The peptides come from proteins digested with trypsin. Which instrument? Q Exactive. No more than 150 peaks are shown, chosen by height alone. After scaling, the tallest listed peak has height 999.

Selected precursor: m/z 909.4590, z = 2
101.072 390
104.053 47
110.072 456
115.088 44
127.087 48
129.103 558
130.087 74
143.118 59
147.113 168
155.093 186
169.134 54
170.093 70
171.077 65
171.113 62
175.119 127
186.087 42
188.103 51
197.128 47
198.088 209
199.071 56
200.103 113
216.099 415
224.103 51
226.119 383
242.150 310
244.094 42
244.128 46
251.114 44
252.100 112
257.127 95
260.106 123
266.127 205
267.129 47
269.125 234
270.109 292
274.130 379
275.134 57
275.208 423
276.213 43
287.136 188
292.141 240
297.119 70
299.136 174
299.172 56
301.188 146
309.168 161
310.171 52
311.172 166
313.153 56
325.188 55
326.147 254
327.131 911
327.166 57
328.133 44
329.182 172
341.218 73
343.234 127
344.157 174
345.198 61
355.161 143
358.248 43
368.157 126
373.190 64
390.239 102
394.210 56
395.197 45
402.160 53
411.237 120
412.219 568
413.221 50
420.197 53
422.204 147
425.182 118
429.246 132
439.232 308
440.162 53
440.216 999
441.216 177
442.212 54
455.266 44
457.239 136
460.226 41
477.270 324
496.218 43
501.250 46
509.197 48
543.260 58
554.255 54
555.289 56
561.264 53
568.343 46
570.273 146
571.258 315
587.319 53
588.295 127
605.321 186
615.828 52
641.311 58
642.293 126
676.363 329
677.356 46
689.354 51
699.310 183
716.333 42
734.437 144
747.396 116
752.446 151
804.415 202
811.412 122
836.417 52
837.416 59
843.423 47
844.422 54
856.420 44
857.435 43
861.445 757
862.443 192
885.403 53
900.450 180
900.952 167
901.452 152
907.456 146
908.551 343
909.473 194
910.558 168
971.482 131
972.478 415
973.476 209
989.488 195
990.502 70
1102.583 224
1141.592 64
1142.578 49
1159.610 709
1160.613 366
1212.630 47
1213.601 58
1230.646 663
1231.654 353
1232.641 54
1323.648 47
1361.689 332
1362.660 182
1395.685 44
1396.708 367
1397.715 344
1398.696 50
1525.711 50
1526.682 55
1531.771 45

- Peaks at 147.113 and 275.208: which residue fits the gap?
  The peaks are 128.095 apart, matching lysine (K) with residue mass 128.095.

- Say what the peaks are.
  147.113 y1; 275.208 y2; 390.239 y3; 477.270 y4; 605.321 y5; 676.363 y6; 747.396 y7; 804.415 y8; 861.445 y9; 989.488 y10; 1102.583 y11; 1159.610 y12; 1230.646 y13; 615.828 y13++; 1361.689 y14; 1531.771 y16; 216.099 b2; 287.136 b3; 344.157 b4; 457.239 b5; 716.333 b8; 1142.578 b13; 1213.601 b14; 836.417 b18++; 129.103 y1-H2O; 130.087 y1-NH3; 587.319 y5-H2O; 588.295 y5-NH3; 843.423 y9-H2O; 844.422 y9-NH3; 971.482 y10-H2O; 972.478 y10-NH3; 1141.592 y12-H2O; 1212.630 y13-H2O; 198.088 b2-H2O; 199.071 b2-NH3; 269.125 b3-H2O; 270.109 b3-NH3; 326.147 b4-H2O; 327.131 b4-NH3; 439.232 b5-H2O; 440.216 b5-NH3; 570.273 b6-H2O; 571.258 b6-NH3; 641.311 b7-H2O; 642.293 b7-NH3; 699.310 b8-NH3; 811.412 b9-H2O; 1323.648 b15-H2O; 1525.711 b17-H2O; 1526.682 b17-NH3; 101.072 a1; 188.103 a2; 429.246 a5; 900.450 p-H2O++; 143.118 internal GL-CO; 171.113 internal GL; 186.087 internal QG; 200.103 internal AQ; 242.150 internal LQ; 244.128 internal DK; 257.127 internal GGAA; 260.106 internal MAG; 299.172 internal GLQ; 329.182 internal SAGL; 373.190 internal AGLM; 402.160 internal AQSD; 104.053 immonium M; 276.213 y2 isotope; 328.133 b4-NH3 isotope; 441.216 b5-NH3 isotope; 862.443 y9 isotope; 900.952 p-H2O++ isotope; 901.452 p-H2O++ 2nd isotope; 973.476 y10-NH3 isotope; 1160.613 y12 isotope; 1231.654 y13 isotope

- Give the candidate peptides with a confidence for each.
  #1 QSAGLMAGLQGGAAQSDKK, probability 99%

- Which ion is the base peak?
  The m/z 440.216 peak is b5-NH3, meaning the first 5 residues (QSAGL), charge 1+ after loss of ammonia.

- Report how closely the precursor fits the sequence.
  Computed m/z 909.4623, giving -3.7 ppm error.

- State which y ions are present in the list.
  y1, y2, y3, y4, y5, y6, y7, y8, y9, y10, y11, y12, y13, y14 and y16.

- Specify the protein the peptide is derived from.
  Inorganic phosphate transporter (NCU08743, Q7SCF2), residues 157 to 175.